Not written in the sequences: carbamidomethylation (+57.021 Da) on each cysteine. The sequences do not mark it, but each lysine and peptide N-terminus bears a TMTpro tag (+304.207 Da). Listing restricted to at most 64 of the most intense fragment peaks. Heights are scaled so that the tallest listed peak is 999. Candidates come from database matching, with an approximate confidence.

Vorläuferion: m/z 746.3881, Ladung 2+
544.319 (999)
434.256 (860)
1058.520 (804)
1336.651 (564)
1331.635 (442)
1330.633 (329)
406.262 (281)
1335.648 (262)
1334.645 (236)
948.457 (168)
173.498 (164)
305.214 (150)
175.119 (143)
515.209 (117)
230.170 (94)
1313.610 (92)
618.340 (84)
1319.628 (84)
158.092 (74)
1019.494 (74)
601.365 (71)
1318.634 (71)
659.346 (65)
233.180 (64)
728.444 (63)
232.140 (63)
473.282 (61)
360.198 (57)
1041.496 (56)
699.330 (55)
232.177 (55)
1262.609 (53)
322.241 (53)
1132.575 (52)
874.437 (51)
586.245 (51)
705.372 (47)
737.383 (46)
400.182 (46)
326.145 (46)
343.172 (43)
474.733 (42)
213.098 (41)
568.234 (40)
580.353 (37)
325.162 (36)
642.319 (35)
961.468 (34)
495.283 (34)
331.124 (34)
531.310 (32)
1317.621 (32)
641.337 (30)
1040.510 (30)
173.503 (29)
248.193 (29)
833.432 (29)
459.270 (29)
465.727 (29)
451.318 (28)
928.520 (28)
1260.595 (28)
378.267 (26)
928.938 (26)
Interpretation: EPSSQDALQGR
Posterior probability: 99%
Modified residues: only the fixed ones; Chemical formula: C55[13C]7H103N17[15N]2O23; Monoisotopic mass: 1490.7650 Da; Matched intensity: 58%; Cleavages seen: 10 of 10; Protein match: Inactive tyrosine-protein kinase 7 (Ptk7, A0A8I6ALM9); Taxon: Rattus norvegicus
Ions assigned: 158.092 y1-NH3; 175.119 y1; 232.140 y2; 305.214 intact tag; 331.124 int. SQD; 343.172 y3-NH3; 360.198 y3; 400.182 int. PSSQ; 406.262 a1; 434.256 b1; 473.282 y4; 515.209 int. PSSQD; 531.310 b2; 544.319 y5; 586.245 int. PSSQDA; 618.340 b3; 641.337 y6-H2O; 642.319 y6-NH3; 659.346 y6; 705.372 b4; 737.383 precursor-H2O 2+; 833.432 b5; 874.437 y8; 948.457 b6; 961.468 y9; 1019.494 b7; 1040.510 y10-H2O; 1041.496 y10-NH3; 1058.520 y10; 1132.575 b8

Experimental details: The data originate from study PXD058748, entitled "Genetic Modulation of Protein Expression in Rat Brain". The sample was prepared from Rattus norvegicus. Sample conditions: material: whole brain. The proteins had been digested by trypsin. Mass spectrometer Orbitrap Fusion, fragmentation HCD.